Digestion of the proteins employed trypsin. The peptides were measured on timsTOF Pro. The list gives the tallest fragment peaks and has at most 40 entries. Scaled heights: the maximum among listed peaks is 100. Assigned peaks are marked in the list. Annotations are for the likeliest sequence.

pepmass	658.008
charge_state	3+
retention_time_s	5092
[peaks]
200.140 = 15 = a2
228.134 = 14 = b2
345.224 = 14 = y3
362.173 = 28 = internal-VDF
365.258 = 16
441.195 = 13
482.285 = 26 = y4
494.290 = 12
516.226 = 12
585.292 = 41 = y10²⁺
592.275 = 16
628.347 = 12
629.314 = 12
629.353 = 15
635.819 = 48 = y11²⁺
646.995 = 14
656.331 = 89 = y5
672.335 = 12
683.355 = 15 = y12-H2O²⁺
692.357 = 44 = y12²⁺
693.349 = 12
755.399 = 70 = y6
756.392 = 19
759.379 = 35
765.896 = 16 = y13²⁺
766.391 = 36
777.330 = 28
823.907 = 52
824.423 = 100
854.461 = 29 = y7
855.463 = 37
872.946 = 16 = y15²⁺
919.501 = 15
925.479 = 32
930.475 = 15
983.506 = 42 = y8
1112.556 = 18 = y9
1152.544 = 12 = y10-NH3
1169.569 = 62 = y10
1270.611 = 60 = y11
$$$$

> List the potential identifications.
{"NLVDFLTGEEVVC[Propionamide]HVAR": "confident, 99%"}